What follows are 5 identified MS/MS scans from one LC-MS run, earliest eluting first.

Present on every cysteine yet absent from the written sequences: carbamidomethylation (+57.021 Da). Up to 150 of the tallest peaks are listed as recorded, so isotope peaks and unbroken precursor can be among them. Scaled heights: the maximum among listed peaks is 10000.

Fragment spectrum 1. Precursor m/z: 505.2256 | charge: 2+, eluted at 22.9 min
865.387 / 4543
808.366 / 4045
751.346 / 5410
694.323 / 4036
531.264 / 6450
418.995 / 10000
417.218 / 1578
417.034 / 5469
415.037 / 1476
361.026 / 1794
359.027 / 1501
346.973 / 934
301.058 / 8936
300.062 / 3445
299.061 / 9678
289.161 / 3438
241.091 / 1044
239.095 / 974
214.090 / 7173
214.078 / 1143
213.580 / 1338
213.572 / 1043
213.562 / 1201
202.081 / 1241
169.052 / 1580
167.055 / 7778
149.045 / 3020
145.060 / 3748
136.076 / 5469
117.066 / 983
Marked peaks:
289.161,y2
417.218,y3
531.264,y4
694.323,y5
751.346,y6
808.366,y7
865.387,y8
145.060,b2
202.081,b3
241.091,b4-18
117.066,a2
136.076,Imm-Y
Peptide: SGGGGYNQNR
Match probability: 0.99
Modified residues: none | Error: -0.7 ppm | Bond coverage: 7 of 9 | Source protein: Heterogeneous nuclear ribonucleoprotein U-like protein 1 (Hnrnpul1, Q8VDM6) | Organism: Mus musculus

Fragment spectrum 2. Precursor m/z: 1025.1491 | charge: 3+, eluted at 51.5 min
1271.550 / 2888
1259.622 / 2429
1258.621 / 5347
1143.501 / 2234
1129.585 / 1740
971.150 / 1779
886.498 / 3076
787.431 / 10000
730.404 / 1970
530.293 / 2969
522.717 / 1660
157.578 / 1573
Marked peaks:
530.293,y6
730.404,y8
787.431,y9
886.498,y10
1129.585,y12
1258.621,y13
522.717,b10^2+
1143.501,b11
1271.550,b12
1259.622,y13 M+1
Peptide: GTGGNQREDEVQAGDTTVEDQVGTVASGPAK
Match probability: 0.90
Modified residues: none | Error: +0.7 ppm | Bond coverage: 9 of 30 | Source protein: Leucine-rich repeat flightless-interacting protein 1 (Lrrfip1, Q3UZ39) | Organism: Mus musculus

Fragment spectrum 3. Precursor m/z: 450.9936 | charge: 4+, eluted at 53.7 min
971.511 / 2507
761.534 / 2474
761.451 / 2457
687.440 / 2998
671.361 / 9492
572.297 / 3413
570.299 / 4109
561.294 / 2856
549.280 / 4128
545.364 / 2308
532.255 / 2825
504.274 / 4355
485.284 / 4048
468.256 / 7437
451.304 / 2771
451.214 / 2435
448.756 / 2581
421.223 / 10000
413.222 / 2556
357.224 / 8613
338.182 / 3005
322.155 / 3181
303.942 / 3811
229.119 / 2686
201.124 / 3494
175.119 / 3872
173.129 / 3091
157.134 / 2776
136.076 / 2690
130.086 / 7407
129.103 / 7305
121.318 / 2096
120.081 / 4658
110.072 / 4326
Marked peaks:
175.119,y1
322.155,y2
421.223,y3
549.280,y4
201.124,b2
338.182,b3
572.297,b5
671.361,b6
413.222,b8^2+
570.299,b11^2+
357.224,y3-64
485.284,y4-64
532.255,y4-17
504.274,b10-18^2+
561.294,b11-18^2+
173.129,a2
110.072,Imm-H
Peptide: SLHPHVPGVTNLQVM(+15.99)R
Match probability: 0.99
Modified residues: oxidation on M15 | Error: -0.7 ppm | Bond coverage: 10 of 15 | Source protein: Plectin (Plec, Q9QXS1) | Organism: Mus musculus

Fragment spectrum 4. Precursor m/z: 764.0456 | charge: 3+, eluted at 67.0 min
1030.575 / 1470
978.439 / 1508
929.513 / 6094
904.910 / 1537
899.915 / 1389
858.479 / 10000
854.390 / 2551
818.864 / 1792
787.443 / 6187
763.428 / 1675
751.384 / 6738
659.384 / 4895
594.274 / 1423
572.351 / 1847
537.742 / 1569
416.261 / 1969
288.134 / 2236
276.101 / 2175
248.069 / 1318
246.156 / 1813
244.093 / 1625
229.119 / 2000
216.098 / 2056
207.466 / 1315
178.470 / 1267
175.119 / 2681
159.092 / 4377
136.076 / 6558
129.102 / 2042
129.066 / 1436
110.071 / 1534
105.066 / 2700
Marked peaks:
175.119,y1
246.156,y2
416.261,y4
572.351,y6
659.384,y7
787.443,y8
858.479,y9
929.513,y10
288.134,b2
129.066,internal GA
216.098,internal NT
229.119,internal LD
276.101,internal M(+15.99)Q
159.092,Imm-W
Peptide: TWM(+15.99)QGAGVLDANTAAQSGVGLAR
Match probability: 0.90
Modified residues: oxidation on M3 | Error: -1.0 ppm | Bond coverage: 9 of 22

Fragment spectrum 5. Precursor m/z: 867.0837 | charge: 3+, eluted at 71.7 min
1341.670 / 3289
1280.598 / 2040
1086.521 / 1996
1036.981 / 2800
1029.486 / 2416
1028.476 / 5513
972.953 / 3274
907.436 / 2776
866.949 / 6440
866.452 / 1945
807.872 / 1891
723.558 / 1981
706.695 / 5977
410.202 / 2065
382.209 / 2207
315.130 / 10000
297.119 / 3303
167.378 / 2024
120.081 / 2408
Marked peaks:
1341.670,y12
907.436,y17^2+
972.953,y18^2+
1036.981,y19^2+
1086.521,y20^2+
315.130,b3
1028.476,y19-17^2+
297.119,b3-18
410.202,b4-18
Peptide: ENALVQMADASQAQLAM(+15.99)NHLSGQR
Match probability: 0.90
Modified residues: oxidation on M17 | Error: +0.5 ppm | Bond coverage: 6 of 23 | Source protein: Polypyrimidine tract-binding protein 3 (Ptbp3, Q8BHD7) | Organism: Mus musculus

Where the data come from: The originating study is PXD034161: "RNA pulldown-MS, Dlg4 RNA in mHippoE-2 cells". Derived from Mus musculus. Protein digestion was performed with trypsin. The peptides were measured on Q Exactive HF.